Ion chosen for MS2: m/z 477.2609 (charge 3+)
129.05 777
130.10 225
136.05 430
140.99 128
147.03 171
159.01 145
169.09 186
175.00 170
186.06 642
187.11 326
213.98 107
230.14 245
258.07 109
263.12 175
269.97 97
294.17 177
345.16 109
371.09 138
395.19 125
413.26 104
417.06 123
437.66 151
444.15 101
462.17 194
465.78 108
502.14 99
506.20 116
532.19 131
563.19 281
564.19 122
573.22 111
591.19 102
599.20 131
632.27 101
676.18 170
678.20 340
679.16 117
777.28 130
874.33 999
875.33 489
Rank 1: NVLTKPVSEWEK 99%
Mods: none
Error: -0.3 ppm
Backbone bonds with an ion: 8 of 11
Taxon: Trichodesmium erythraeum
Neutral mass: 1428.761 Da
Order not fixed by the main ion series: N1-V2, L3-T4, W10-E11
Fragment ions: 147.03 [y1 +K]; 462.17 [y3 +WE]; 591.19 [y4 +E]; 678.20 [y5 +S]; 777.28 [y6 +V]; 874.33 [y7 +P]; 437.66 [y7(2+)]; 502.14 [y8(2+) +K]; 213.98 [b2 +NV]; 129.05 [y1-H2O]; 258.07 [y2-H2O]; 444.15 [y3-H2O]; 573.22 [y4-H2O]; 186.06 [a2]; 159.01 [imm(W)]; 679.16 [y5+i]; 875.33 [y7+i]

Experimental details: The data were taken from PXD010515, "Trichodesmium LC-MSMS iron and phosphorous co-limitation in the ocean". Species of origin: Trichodesmium erythraeum IMS101. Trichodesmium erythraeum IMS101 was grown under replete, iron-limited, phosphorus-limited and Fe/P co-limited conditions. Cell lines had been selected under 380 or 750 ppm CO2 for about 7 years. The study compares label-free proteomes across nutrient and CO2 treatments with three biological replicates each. Digest: trypsin. Acquisition was done on Orbitrap Fusion. MS2 resolution: low (0.5 m/z tolerance).